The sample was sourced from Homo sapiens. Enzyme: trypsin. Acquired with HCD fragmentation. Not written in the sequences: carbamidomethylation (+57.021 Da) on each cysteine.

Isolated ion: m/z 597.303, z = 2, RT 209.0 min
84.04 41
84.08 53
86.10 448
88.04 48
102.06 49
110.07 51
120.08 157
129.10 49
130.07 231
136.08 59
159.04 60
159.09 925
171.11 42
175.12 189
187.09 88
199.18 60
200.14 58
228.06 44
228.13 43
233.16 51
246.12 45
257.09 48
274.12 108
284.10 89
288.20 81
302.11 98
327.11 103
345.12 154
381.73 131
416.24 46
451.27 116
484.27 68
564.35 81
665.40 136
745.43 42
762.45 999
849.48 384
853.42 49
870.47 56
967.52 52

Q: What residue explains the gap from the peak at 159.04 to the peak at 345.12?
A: Difference 186.08, in line with tryptophan (W) (residue mass 186.08).

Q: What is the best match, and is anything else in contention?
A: [Carbamyl]-DWSPTLYIR [0.99]

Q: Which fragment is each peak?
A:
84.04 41 unknown
84.08 53 unknown
86.10 448 L/I immonium
88.04 48 D immonium
102.06 49 unknown
110.07 51 unknown
120.08 157 unknown
129.10 49 unknown
130.07 231 unknown
136.08 59 Y immonium
159.04 60 b1
159.09 925 W immonium
171.11 42 unknown
175.12 189 y1
187.09 88 unknown
199.18 60 unknown
200.14 58 unknown
228.06 44 unknown
228.13 43 unknown
233.16 51 unknown
246.12 45 internal-WS-CO
257.09 48 unknown
274.12 108 internal-WS
284.10 89 unknown
288.20 81 y2
302.11 98 unknown
327.11 103 b2-H2O
345.12 154 b2
381.73 131 y6²⁺
416.24 46 y7-H2O²⁺
451.27 116 y3
484.27 68 unknown
564.35 81 y4
665.40 136 y5
745.43 42 y6-NH3
762.45 999 y6
849.48 384 y7
853.42 49 unknown
870.47 56 unknown
967.52 52 unknown

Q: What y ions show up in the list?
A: y1, y2, y3, y4, y5, y6 and y7.